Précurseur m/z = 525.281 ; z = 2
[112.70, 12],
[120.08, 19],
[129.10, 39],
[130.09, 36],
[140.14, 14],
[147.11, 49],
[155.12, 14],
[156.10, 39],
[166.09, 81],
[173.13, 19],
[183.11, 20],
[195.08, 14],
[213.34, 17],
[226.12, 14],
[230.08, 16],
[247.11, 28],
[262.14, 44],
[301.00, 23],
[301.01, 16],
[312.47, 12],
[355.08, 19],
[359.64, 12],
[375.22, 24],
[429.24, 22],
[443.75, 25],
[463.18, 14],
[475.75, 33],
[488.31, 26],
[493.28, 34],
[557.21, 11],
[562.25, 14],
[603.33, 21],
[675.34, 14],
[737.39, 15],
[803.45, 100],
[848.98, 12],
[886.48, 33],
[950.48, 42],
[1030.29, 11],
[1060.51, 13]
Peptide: VM(ox)K(lac)DILDK, probable, 90%
Monoisotopic mass: 1048.5474 Da; Intensity explained: 61%; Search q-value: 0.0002; Neutral mass: 1048.547 Da
Matched peaks: 803.45 (y6), 147.11 (y1), 262.14 (y2), 950.48 (y7), 129.10 (y1-H2O), 130.09 (y1-NH3), 493.28 (parent-CH4SO(2+)), 886.48 (y7-CH4SO), 475.75 (y7(2+)), 247.11 (b2), 488.31 (y4), 443.75 (y7-CH4SO(2+)), 375.22 (y3), 429.24 (int K(lac)DI), 603.33 (y5), 183.11 (b2-CH4SO), 463.18 (int M(ox)K(lac)D), 562.25 (b4), 675.34 (b5)

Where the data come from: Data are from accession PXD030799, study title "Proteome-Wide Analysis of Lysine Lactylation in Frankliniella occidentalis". Taxon: Frankliniella sp. BIOUG14947-G11. The sample: material: whole insect; extract: anti-lactyllysine immunoaffinity enrichment. Cleavage enzyme: trypsin. The spectra come from Q Exactive HF, and fragmentation was by HCD.